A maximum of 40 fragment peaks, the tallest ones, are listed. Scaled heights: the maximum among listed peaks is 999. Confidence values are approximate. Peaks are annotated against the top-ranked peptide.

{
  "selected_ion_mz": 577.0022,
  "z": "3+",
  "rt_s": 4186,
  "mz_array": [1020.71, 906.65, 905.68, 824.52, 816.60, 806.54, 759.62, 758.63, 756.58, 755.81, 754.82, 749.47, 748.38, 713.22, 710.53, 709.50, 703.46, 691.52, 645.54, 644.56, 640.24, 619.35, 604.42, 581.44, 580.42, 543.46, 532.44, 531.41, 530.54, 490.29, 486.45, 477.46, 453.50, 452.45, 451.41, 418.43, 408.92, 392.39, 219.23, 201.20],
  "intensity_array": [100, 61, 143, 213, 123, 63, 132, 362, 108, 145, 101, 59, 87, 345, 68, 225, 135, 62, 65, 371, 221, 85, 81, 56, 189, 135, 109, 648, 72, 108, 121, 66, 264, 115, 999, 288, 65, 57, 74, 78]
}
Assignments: 451.41 is y1; 531.41 is b2; 644.56 is b3; 758.63 is b4; 418.43 is b1; 453.50 is b5++; 709.50 is y3; 640.24 is b8++; 824.52 is y4; 580.42 is y2; 905.68 is b5; 543.46 is y6++; 759.62 is b4 isotope; 486.45 is y5++; 452.45 is y1 isotope; 532.44 is b2 isotope; 1020.71 is b6; 710.53 is y3 isotope; 477.46 is y5-H2O++; 645.54 is b3 isotope; 806.54 is y4-H2O; 691.52 is y3-H2O; 906.65 is b5 isotope; 581.44 is y2 isotope
Assignment: (itraq8)-LILNFDEEK(itraq8) (secure, 99%)
Molecular formula: C65[13C]14H129N17[15N]2O23
Intensity explained: 75%
Bond coverage: 8 of 8
Observed mass: 1727.985 Da

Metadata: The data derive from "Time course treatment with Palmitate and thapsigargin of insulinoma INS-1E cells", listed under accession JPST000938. Taxonomy: Rattus rattus. Sample details: material: INS-1E insulinoma cells; strain: INS-1E. The protease used was trypsin. Recorded with CID fragmentation (instrument: LTQ Orbitrap Velos). Fragment tolerance: 0.5 m/z.